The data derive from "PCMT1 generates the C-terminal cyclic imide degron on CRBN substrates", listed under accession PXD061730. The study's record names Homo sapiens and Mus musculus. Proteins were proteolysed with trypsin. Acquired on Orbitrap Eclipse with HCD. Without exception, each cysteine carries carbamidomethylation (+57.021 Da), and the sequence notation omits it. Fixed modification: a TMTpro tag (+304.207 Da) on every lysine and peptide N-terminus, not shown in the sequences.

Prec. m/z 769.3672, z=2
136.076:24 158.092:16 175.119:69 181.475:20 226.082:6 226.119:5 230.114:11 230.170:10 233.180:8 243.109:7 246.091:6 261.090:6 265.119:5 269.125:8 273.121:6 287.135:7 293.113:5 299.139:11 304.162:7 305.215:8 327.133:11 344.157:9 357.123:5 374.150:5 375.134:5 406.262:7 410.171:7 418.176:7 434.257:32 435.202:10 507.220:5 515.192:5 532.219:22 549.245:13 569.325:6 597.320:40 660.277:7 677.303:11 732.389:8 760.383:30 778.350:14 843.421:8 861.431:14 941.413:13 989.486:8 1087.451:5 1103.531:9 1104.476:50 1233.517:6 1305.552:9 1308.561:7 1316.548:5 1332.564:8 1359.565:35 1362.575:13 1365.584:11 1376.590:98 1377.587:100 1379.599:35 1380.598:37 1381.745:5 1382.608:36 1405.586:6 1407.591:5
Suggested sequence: EYYTQNMER [very strong]
Precursor error: -0.3 ppm | Share of listed intensity explained: 52% | Bonds covered: 8 of 8 | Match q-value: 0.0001 | Protein: Pre-mRNA-splicing factor RBM22 (RBM22, Q9NW64) | Position in protein: 115-123 | Neutral mass: 1536.720 Da | Residues whose order the peaks leave open: none
Explained peaks: 136.076 = imm. Y, 158.092 = y1-NH3, 175.119 = y1, 230.114 = internal TQ, 243.109 = internal QN, 246.091 = internal NM, 261.090 = internal ME, 265.119 = internal YT, 287.135 = y2-NH3, 299.139 = internal YY-CO, 304.162 = y2, 305.215 = intact tag, 327.133 = internal YY, 344.157 = internal TQN, 357.123 = internal NME-H2O, 374.150 = internal QNM, 375.134 = internal NME, 406.262 = a1, 418.176 = y3-NH3, 434.257 = b1, 435.202 = y3, 507.220 = internal YTQN, 532.219 = y4-NH3, 549.245 = y4, 569.325 = a2, 597.320 = b2, 660.277 = y5-NH3, 677.303 = y5, 732.389 = a3, 760.383 = b3, 778.350 = y6, 843.421 = b4-H2O, 861.431 = b4, 941.413 = y7, 989.486 = b5, 1087.451 = y8-NH3, 1103.531 = b6, 1104.476 = y8